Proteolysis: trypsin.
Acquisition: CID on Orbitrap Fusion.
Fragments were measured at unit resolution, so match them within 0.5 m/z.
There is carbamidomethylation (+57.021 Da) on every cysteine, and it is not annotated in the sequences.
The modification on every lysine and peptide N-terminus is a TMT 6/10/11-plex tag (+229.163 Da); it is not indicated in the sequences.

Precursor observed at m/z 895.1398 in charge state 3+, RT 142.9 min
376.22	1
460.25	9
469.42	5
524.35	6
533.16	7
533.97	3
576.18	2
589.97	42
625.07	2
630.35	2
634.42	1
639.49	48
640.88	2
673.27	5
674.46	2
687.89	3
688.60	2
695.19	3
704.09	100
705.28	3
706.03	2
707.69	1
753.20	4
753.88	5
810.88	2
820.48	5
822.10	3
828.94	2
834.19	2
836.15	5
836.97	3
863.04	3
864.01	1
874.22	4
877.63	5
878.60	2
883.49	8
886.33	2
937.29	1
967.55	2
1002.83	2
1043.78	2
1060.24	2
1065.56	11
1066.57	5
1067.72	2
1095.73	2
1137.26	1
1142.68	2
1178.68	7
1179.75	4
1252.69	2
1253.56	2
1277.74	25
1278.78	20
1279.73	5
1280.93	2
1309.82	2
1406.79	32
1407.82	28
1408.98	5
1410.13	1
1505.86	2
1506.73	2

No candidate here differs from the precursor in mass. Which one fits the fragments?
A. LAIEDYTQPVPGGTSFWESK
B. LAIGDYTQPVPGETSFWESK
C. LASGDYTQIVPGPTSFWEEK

Final answer: C, LASGDYTQIVPGPTSFWEEK.

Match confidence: confident, 99%
Fragment assignments:
y_10^2+: 704.09
b_10^2+: 639.49
b_9^2+: 589.97
y_10: 1406.79
y_10 M+1: 1407.82
b_10: 1277.74
b_10 M+1: 1278.78
b_8: 1065.56
b_7-H2O^2+: 460.25
b_9: 1178.68
y_11^2+: 753.88
b_8 M+1: 1066.57
b_5: 673.27
y_4: 820.48
b_9 M+1: 1179.75
y_13^2+: 874.22
b_11^2+: 687.89
y_8: 1252.69
b_5 M+1: 674.46
y_8 M+1: 1253.56
y_11 M+1: 1506.73
y_11: 1505.86
y_5: 967.55
y_3: 634.42